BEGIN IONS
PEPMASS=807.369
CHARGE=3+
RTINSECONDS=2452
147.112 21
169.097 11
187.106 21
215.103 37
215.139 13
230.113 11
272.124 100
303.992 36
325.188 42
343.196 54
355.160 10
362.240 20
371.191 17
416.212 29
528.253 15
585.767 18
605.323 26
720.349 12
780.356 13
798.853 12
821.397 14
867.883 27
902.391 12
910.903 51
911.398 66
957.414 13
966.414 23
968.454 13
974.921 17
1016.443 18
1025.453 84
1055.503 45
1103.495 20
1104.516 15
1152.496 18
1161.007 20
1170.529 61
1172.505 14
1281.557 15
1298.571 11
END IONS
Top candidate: VDGVTQSSSNFQN[Deamidated]SFTDQDSKK
Probability: 99%
Alternatives: none close
Modifications: deamidation on N13 | Chemical formula: C100H154N28O42 | Theoretical neutral mass: 2419.0775 Da | Bond coverage: 16 of 21 | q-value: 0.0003
Explained peaks: 147.112 = y1, 362.240 = y3, 605.323 = y5, 720.349 = y6, 821.397 = y7, 968.454 = y8, 1055.503 = y9, 528.253 = y9 2+, 1170.529 = y10, 585.767 = y10 2+, 1298.571 = y11, 780.356 = y13 2+, 910.903 = y16 2+, 974.921 = y17 2+, 1025.453 = y18 2+, 1103.495 = y20 2+, 1161.007 = y21 2+, 215.103 = b2, 272.124 = b3, 371.191 = b4, 1152.496 = y10-H2O, 1281.557 = y11-NH3, 902.391 = y16-NH3 2+, 966.414 = y17-NH3 2+, 1016.443 = y18-H2O 2+, 957.414 = b10-H2O, 187.106 = a2, 343.196 = a4, 230.113 = internal TQ, 416.212 = internal VTQS, 911.398 = y16 2+ iso1

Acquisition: Sample: Bos taurus. Sample conditions: material: testes parenchyma. The digesting enzyme was trypsin. MS instrument: Q Exactive | fragmentation: HCD.